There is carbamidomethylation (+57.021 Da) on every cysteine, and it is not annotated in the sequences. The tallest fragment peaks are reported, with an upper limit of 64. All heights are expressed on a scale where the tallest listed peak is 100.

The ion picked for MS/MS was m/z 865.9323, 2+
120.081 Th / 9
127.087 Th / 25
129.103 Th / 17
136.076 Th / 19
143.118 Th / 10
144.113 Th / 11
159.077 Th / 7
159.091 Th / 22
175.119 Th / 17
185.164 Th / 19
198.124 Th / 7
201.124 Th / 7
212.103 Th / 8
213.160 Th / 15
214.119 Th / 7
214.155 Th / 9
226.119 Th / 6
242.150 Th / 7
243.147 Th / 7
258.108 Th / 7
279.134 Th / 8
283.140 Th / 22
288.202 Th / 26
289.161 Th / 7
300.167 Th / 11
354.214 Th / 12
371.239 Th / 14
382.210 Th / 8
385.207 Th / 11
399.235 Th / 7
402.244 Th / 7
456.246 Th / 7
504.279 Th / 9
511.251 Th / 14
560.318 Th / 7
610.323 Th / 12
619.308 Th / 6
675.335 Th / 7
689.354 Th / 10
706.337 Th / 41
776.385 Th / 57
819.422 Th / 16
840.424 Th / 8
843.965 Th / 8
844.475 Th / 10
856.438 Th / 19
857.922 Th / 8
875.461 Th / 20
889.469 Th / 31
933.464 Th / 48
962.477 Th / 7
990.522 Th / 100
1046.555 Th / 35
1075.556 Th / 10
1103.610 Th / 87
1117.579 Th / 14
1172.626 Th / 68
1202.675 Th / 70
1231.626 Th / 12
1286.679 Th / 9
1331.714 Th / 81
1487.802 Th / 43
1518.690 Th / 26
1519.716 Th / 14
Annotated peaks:
  175.119 y1
  504.279 y4
  619.308 y5
  706.337 y6
  819.422 y7
  933.464 y8
  1046.555 y9
  1117.579 y10
  1231.626 y11
  1518.690 y14
  213.160 b2
  385.207 b4
  185.164 a2
Peptide candidates:
1) LVGN[Deamidated]DNALNISDEISR, 0.98
Formula: C71H119N21O29 | Bond coverage: 11 of 15 | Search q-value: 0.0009 | Source protein: Acetyl-coenzyme A carboxylase carboxyl transferase subunit alpha (accA, Q9HXZ2) | Position in protein: 24-39 | Protein's organism: Pseudomonas aeruginosa | Observed mass: 1729.850 Da

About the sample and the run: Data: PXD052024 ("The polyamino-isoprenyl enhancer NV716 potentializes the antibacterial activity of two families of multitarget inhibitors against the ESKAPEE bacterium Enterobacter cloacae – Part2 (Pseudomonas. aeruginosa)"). This sample is of Pseudomonas aeruginosa BWHPSA046 origin. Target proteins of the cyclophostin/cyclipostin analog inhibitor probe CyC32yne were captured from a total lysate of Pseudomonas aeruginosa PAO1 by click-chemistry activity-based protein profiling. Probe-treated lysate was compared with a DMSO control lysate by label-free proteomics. Experimental condition: strain: PAO1; material: total cell lysate; extract: streptavidin enrichment of desthiobiotin-clicked proteins. Protein cleavage by trypsin. Instrument: Q Exactive Plus. Where isotope peaks gave a fragment's charge, it was converted to its singly charged m/z.